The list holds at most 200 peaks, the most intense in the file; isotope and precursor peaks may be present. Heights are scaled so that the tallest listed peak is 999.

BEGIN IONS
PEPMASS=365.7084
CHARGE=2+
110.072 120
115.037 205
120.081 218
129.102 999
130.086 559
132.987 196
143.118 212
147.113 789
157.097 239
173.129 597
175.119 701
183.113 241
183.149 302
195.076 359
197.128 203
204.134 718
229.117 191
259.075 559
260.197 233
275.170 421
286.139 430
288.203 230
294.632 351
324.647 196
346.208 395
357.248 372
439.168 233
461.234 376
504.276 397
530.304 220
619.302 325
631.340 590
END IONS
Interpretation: VGLDAAGK
Match probability: 99%
Calculated monoisotopic mass: 729.4021 Da
Precursor mass error: +0.2 ppm
Explained intensity: 47%
Bonds covered: 7 of 7
Measured neutral mass: 729.402 Da
Cleavage: one end was not made by the enzyme
Stretches of unproven order: none
Labelled peaks:
147.11	y1
204.13	y2
275.17	y3
346.21	y4
461.23	y5
631.34	y7
157.10	b2
130.09	y1-17
129.10	a2
229.12	int(LD)
286.14	int(GLD)

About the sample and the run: The sample analysed here came from Rattus norvegicus. Recorded for this sample: method: nanoLC-MS/MS, data-dependent acquisition, label-free. The enzyme used for digestion was trypsin.